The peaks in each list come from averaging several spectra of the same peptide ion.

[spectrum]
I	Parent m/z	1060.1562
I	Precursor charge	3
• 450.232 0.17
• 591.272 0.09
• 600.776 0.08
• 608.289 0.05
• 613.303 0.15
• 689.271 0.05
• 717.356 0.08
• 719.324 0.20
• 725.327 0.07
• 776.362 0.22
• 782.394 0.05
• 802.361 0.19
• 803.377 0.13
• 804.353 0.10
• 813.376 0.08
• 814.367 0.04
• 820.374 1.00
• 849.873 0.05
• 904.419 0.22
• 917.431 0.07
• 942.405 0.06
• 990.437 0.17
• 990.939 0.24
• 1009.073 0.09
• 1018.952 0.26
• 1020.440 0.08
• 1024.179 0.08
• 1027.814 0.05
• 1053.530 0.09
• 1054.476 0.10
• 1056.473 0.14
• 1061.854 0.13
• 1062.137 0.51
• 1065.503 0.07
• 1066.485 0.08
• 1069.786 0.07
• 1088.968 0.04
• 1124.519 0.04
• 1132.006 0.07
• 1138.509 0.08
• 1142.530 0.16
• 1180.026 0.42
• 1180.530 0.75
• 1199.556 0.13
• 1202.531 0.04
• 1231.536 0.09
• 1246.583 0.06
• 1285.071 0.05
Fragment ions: {"y4": 613.303, "y5": 776.362, "y6": 904.419, "y9": 1246.583, "y13^2": 849.873, "y16^2": 990.437, "y17^2": 1018.952, "y20^2": 1180.026, "b5": 591.272, "b6": 719.324, "b7": 820.374, "b8": 917.431, "b10": 1142.530, "b11": 1199.556, "b7-18": 802.361, "b10-18": 1124.519, "prec-17^3": 1054.476, "b7-18 13C": 803.377, "y16^2 13C": 990.939, "y20^2 13C": 1180.530}
Shortlist:
* YIADQQTPPQGPPSYSSDWGVQYYFQR: strong, 90%
PTMs: none
Monoisotopic mass: 3177.4468 Da
Matched intensity: 64%
Bond coverage: 11 of 26
Residues the ladder does not order: Y1-Q5, P9-Q10, P12-S14, Y15-D18, W19-V21, Y24-R27

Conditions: The specimen is from Zea mays. Fragmentation technique: CID.